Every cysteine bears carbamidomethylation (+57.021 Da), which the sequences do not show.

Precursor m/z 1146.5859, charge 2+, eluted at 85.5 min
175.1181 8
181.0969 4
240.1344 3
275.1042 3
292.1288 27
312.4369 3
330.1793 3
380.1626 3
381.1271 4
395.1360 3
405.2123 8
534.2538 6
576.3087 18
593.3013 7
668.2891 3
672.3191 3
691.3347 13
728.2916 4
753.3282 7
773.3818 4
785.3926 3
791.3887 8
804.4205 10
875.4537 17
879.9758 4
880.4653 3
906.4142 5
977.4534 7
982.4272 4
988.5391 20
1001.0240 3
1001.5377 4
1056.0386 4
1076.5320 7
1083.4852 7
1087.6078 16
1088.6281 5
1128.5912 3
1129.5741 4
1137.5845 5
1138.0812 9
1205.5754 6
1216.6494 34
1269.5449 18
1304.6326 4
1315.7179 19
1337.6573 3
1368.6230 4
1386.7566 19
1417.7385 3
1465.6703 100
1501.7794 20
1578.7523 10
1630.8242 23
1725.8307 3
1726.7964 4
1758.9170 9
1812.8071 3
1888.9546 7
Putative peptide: YQLEKEDAVEVLAIDNTSVR (99%)
Molecular formula: C99H162N26O36 | Precursor error: -3.2 ppm | Matched intensity: 57% | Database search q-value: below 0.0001
Peaks accounted for: 175.1181 [y1], 275.1042 [b2-NH3], 292.1288 [b2], 405.2123 [b3], 534.2538 [b4], 576.3087 [y5], 691.3347 [y6], 773.3818 [b6-H2O], 791.3887 [b6], 804.4205 [y7], 875.4537 [y8], 906.4142 [b7], 977.4534 [b8], 988.5391 [y9], 1001.0240 [y18^2], 1076.5320 [b9], 1087.6078 [y10], 1137.5845 [parent-H2O^2], 1138.0812 [parent-NH3^2], 1205.5754 [b10], 1216.6494 [y11], 1304.6326 [b11], 1315.7179 [y12], 1386.7566 [y13], 1501.7794 [y14], 1630.8242 [y15], 1758.9170 [y16]
Another precursor seems to contribute: VYGCSFLPVGETTQCPSYAR [z=2] - 593.3013 [y5], 753.3282 [y6], 1083.4852 [y9], 1269.5449 [y11], 1368.6230 [y12], 1465.6703 [y13], 1578.7523 [y14], 1725.8307 [y15]

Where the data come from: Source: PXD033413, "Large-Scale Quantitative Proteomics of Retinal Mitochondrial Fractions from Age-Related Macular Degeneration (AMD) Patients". Sample from Homo sapiens. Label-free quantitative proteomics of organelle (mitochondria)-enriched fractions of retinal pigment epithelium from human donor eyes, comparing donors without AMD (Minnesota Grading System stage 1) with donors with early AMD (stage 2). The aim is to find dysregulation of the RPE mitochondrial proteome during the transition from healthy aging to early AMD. Recorded for this sample: material: retinal pigment epithelium, organelle-enriched fraction; clinical group: early AMD (Minnesota Grading System stage 2). The digesting enzyme was trypsin. Run on Orbitrap Fusion Lumos.